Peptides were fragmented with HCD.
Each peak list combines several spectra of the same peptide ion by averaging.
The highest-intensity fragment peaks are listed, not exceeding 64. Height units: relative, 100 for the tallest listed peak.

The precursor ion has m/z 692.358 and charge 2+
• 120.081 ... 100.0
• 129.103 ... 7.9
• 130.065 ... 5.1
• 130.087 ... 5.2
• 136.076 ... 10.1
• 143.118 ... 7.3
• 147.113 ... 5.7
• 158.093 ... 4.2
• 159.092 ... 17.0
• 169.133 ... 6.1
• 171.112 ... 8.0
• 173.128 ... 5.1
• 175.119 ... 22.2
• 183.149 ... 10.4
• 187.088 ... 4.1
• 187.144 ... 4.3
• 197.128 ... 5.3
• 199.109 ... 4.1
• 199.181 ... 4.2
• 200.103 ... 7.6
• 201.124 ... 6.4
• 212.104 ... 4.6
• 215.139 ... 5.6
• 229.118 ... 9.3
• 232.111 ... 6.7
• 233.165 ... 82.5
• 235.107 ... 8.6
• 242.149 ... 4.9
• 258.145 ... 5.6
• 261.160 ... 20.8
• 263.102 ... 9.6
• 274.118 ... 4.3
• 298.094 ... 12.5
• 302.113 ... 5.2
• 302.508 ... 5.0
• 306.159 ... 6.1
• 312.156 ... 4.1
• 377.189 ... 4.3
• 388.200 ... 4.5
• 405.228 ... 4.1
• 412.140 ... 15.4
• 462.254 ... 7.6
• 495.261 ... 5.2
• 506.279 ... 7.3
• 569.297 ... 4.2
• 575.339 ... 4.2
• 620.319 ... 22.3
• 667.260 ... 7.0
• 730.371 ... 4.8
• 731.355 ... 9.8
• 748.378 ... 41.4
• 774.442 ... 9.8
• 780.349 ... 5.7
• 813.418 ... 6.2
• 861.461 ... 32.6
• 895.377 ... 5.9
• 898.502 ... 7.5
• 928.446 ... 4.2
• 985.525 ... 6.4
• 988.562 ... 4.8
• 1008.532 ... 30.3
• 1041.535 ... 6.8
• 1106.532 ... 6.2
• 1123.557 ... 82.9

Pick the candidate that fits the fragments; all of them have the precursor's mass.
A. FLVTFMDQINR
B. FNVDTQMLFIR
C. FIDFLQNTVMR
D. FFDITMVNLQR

C, i.e. FIDFLQNTVMR.

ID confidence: 0.99
Fragment assignments: [(120.08, "imm. F"), (158.09, "y1-NH3"), (173.13, "int TV-CO"), (175.12, "y1"), (201.12, "int TV"), (229.12, "int ID"), (233.17, "a2"), (235.11, "int DF-CO"), (242.15, "int LQ"), (261.16, "b2"), (263.10, "int DF"), (306.16, "y2"), (388.20, "y3-NH3"), (405.23, "y3"), (506.28, "y4"), (620.32, "y5"), (730.37, "y6-H2O"), (731.36, "y6-NH3"), (748.38, "y6"), (861.46, "y7"), (1008.53, "y8"), (1106.53, "y9-NH3"), (1123.56, "y9")]